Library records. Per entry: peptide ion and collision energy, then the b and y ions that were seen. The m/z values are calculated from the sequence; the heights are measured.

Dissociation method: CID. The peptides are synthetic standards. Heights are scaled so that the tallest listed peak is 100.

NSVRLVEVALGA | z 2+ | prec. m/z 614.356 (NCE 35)
  260.160 : 9 [y(3)]
  331.198 : 15 [y(4)]
  399.727 : 1 [b(7)^2+]
  430.266 : 7 [y(5)]
  449.261 : 9 [b(8)^2+]
  457.252 : 3 [b(4)]
  464.285 : 3 [y(9)^2+]
  484.780 : 74 [b(9)^2+]
  513.819 : 8 [y(10)^2+]
  541.322 : 72 [b(10)^2+]
  557.335 : 13 [y(11)^2+]
  559.309 : 11 [y(6)]
  569.833 : 100 [b(11)^2+]
  570.336 : 74 [b(5)]
  658.377 : 2 [y(7)]
  669.404 : 11 [b(6)]
  771.461 : 2 [y(8)]
  798.447 : 14 [b(7)]
  897.515 : 37 [b(8)]
  927.562 : 3 [y(9)]
  968.552 : 46 [b(9)]
  1026.631 : 6 [y(10)]
  1081.636 : 4 [b(10)]

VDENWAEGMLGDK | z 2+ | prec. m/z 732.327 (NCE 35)
  215.103 : 3 [b(2)]
  262.140 : 2 [y(2)]
  319.161 : 15 [y(3)]
  344.145 : 4 [b(3)]
  375.179 : 1 [y(7)^2+]
  432.245 : 20 [y(4)]
  458.188 : 8 [b(4)]
  503.737 : 2 [y(9)^2+]
  560.758 : 2 [y(10)^2+]
  563.286 : 7 [y(5)]
  620.307 : 59 [y(6)]
  625.280 : 14 [y(11)^2+]
  644.267 : 27 [b(5)]
  682.793 : 4 [y(12)^2+]
  715.305 : 27 [b(6)]
  749.350 : 46 [y(7)]
  820.387 : 100 [y(8)]
  844.347 : 13 [b(7)]
  901.369 : 3 [b(8)]
  1006.466 : 31 [y(9)]
  1032.409 : 9 [b(9)]
  1120.509 : 20 [y(10)]
  1145.493 : 11 [b(10)]
  1202.515 : 3 [b(11)]
  1249.552 : 8 [y(11)]
  1317.542 : 5 [b(12)]
  1364.579 : 3 [y(12)]

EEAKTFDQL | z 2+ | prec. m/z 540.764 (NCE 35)
  259.092 : 8 [b(2)]
  260.160 : 22 [y(2)]
  330.130 : 5 [b(3)]
  375.187 : 35 [y(3)]
  376.203 : 8 [y(6)^2+]
  411.187 : 8 [b(7)^2+]
  458.225 : 11 [b(4)]
  475.217 : 38 [b(8)^2+]
  476.243 : 5 [y(8)^2+]
  522.256 : 100 [y(4)]
  559.272 : 5 [b(5)]
  623.304 : 65 [y(5)]
  706.341 : 8 [b(6)]
  751.398 : 32 [y(6)]
  821.368 : 19 [b(7)]
  822.436 : 35 [y(7)]
  949.426 : 8 [b(8)]

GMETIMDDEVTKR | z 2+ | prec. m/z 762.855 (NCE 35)
  303.214 : 3 [y(2)]
  318.112 : 3 [b(3)]
  374.203 : 2 [y(6)^2+]
  404.262 : 9 [y(3)]
  419.159 : 8 [b(4)]
  431.717 : 1 [y(7)^2+]
  497.237 : 6 [y(8)^2+]
  503.330 : 8 [y(4)]
  532.244 : 7 [b(5)]
  553.779 : 11 [y(9)^2+]
  604.303 : 26 [y(10)^2+]
  632.373 : 30 [y(5)]
  663.284 : 4 [b(6)]
  668.824 : 26 [y(11)^2+]
  675.799 : 1 [b(12)^2+]
  734.345 : 7 [y(12)^2+]
  747.400 : 36 [y(6)]
  778.311 : 2 [b(7)]
  862.427 : 47 [y(7)]
  893.338 : 5 [b(8)]
  993.467 : 100 [y(8)]
  1022.381 : 2 [b(9)]
  1106.551 : 22 [y(9)]
  1121.449 : 2 [b(10)]
  1207.599 : 11 [y(10)]
  1222.497 : 2 [b(11)]
  1336.641 : 3 [y(11)]

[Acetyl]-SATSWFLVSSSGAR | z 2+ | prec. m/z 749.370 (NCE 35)
  246.156 : 5 [y(2)]
  302.135 : 6 [b(3)]
  303.178 : 32 [y(3)]
  388.717 : 1 [y(8)^2+]
  389.167 : 2 [b(4)]
  390.210 : 46 [y(4)]
  477.242 : 96 [y(5)]
  555.291 : 4 [y(10)^2+]
  564.274 : 97 [y(6)]
  575.246 : 7 [b(5)]
  649.330 : 5 [y(12)^2+]
  663.342 : 42 [y(7)]
  684.849 : 15 [y(13)^2+]
  722.314 : 55 [b(6)]
  776.426 : 21 [y(8)]
  835.398 : 47 [b(7)]
  923.495 : 26 [y(9)]
  934.467 : 98 [b(8)]
  1021.499 : 100 [b(9)]
  1108.531 : 10 [b(10)]
  1109.574 : 14 [y(10)]
  1195.563 : 13 [b(11)]
  1196.606 : 11 [y(11)]
  1252.584 : 3 [b(12)]
  1323.622 : 8 [b(13)]

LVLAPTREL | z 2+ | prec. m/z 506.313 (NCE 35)
  213.160 : 30 [b(2)]
  308.177 : 13 [y(5)^2+]
  326.244 : 24 [b(3)]
  397.281 : 52 [b(4)]
  400.237 : 17 [y(7)^2+]
  440.766 : 8 [b(8)^2+]
  449.771 : 4 [y(8)^2+]
  518.293 : 1 [y(4)]
  615.346 : 100 [y(5)]
  686.383 : 34 [y(6)]
  751.482 : 2 [b(7)]
  799.467 : 68 [y(7)]
  880.525 : 2 [b(8)]

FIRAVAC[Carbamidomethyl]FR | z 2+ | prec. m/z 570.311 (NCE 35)
  175.119 : 8 [y(1)]
  244.653 : 2 [b(4)^2+]
  261.160 : 14 [b(2)]
  322.187 : 5 [y(2)]
  409.721 : 3 [b(7)^2+]
  417.261 : 19 [b(3)]
  440.235 : 16 [y(7)^2+]
  482.218 : 8 [y(3)]
  483.255 : 5 [b(8)^2+]
  488.298 : 13 [b(4)]
  496.777 : 8 [y(8)^2+]
  553.255 : 100 [y(4)]
  587.366 : 14 [b(5)]
  652.324 : 27 [y(5)]
  658.404 : 18 [b(6)]
  723.361 : 72 [y(6)]
  818.434 : 23 [b(7)]
  879.462 : 3 [y(7)]
  965.503 : 22 [b(8)]
  992.546 : 6 [y(8)]

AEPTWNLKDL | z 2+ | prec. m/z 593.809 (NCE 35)
  201.087 : 3 [b(2)]
  247.129 : 2 [y(2)]
  375.224 : 2 [y(3)]
  493.769 : 100 [y(8)^2+]
  528.261 : 3 [b(9)^2+]
  585.267 : 4 [b(5)]
  602.351 : 1 [y(5)]
  788.430 : 2 [y(6)]
  812.394 : 2 [b(7)]
  940.489 : 4 [b(8)]
  986.531 : 16 [y(8)]

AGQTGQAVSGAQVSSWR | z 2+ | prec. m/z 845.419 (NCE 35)
  257.124 : 1 [b(3)]
  358.172 : 5 [b(4)]
  361.198 : 6 [y(2)]
  415.194 : 2 [b(5)]
  448.230 : 14 [y(3)]
  535.262 : 46 [y(4)]
  543.252 : 7 [b(6)]
  614.289 : 9 [b(7)]
  634.331 : 21 [y(5)]
  638.326 : 1 [y(12)^2+]
  666.836 : 3 [y(13)^2+]
  713.358 : 27 [b(8)]
  717.360 : 11 [y(14)^2+]
  762.389 : 21 [y(6)]
  781.390 : 20 [y(15)^2+]
  800.390 : 19 [b(9)]
  809.900 : 11 [y(16)^2+]
  833.426 : 10 [y(7)]
  857.411 : 2 [b(10)]
  890.448 : 39 [y(8)]
  928.448 : 15 [b(11)]
  977.480 : 100 [y(9)]
  1056.507 : 10 [b(12)]
  1076.548 : 35 [y(10)]
  1147.585 : 29 [y(11)]
  1155.575 : 28 [b(13)]
  1242.607 : 14 [b(14)]
  1275.644 : 7 [y(12)]
  1329.639 : 2 [b(15)]
  1332.666 : 12 [y(13)]
  1433.713 : 5 [y(14)]
  1515.719 : 3 [b(16)]

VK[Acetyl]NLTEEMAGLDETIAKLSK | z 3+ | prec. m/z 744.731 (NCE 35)
  270.181 : 5 [b(2)]
  347.229 : 1 [y(3)]
  384.224 : 3 [b(3)]
  497.308 : 2 [b(4)]
  546.361 : 2 [y(5)]
  587.838 : 2 [y(11)^2+]
  623.356 : 2 [y(12)^2+]
  688.876 : 2 [y(13)^2+]
  753.398 : 1 [y(14)^2+]
  760.493 : 1 [y(7)]
  817.919 : 4 [y(15)^2+]
  856.441 : 1 [b(7)]
  868.443 : 16 [y(16)^2+]
  889.535 : 2 [y(8)]
  924.985 : 10 [y(17)^2+]
  982.006 : 100 [y(18)^2+]
  987.482 : 1 [b(8)]
  1004.562 : 3 [y(9)]
  1058.519 : 1 [b(9)]
  1067.059 : 7 [y(19)^2+]
  1174.668 : 3 [y(11)]
  1245.705 : 1 [y(12)]

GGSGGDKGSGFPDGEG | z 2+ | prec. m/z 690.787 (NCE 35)
  431.152 : 1 [b(6)]
  474.183 : 64 [y(5)]
  502.725 : 1 [b(12)^2+]
  559.247 : 3 [b(7)]
  560.239 : 3 [b(13)^2+]
  588.749 : 2 [b(14)^2+]
  590.249 : 2 [y(13)^2+]
  616.269 : 3 [b(8)]
  621.251 : 4 [y(6)]
  633.765 : 1 [y(14)^2+]
  653.271 : 37 [b(15)^2+]
  662.276 : 1 [y(15)^2+]
  678.273 : 3 [y(7)]
  703.301 : 6 [b(9)]
  760.322 : 4 [b(10)]
  765.305 : 2 [y(8)]
  822.326 : 3 [y(9)]
  907.390 : 100 [b(11)]
  950.421 : 2 [y(10)]
  1004.443 : 1 [b(12)]
  1119.470 : 5 [b(13)]
  1176.492 : 2 [b(14)]